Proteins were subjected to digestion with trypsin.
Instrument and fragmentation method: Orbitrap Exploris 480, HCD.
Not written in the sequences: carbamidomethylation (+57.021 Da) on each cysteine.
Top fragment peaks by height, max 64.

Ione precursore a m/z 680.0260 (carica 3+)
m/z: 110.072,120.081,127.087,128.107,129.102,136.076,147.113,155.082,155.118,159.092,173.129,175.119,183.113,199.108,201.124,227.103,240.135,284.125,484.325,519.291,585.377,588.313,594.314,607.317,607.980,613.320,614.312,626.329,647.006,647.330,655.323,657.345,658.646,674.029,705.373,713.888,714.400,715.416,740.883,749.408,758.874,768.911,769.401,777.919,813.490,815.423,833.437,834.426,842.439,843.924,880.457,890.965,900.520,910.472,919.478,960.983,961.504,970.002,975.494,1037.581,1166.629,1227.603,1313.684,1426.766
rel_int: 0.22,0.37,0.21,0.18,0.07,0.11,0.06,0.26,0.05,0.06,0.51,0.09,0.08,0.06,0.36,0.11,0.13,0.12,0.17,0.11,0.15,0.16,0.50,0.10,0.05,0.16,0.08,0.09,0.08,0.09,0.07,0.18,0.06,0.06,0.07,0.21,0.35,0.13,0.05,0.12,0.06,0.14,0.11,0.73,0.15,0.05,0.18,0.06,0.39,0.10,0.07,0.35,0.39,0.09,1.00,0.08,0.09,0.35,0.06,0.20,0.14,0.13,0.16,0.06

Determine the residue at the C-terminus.
Arginine [R].

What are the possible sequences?
VTGPEGALFEHSVETPLVR (confidence 0.99)

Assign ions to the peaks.
175.119 y1
484.325 y4
585.377 y5
813.490 y7
900.520 y8
1037.581 y9
519.291 y9 2+
1166.629 y10
1313.684 y11
657.345 y11 2+
1426.766 y12
713.888 y12 2+
749.408 y13 2+
777.919 y14 2+
842.439 y15 2+
890.965 y16 2+
594.314 y16 3+
919.478 y17 2+
613.320 y17 3+
970.002 y18 2+
647.006 y18 3+
201.124 b2
705.373 y12-NH3 2+
768.911 y14-H2O 2+
769.401 y14-NH3 2+
833.437 y15-H2O 2+
910.472 y17-H2O 2+
183.113 b2-H2O
240.135 b3-H2O
173.129 a2
674.029 prec-H2O 3+
127.087 internal-GP-CO
155.082 internal-GP
199.108 internal-TP
227.103 internal-PE
284.125 internal-GPE
110.072 immonium H
120.081 immonium F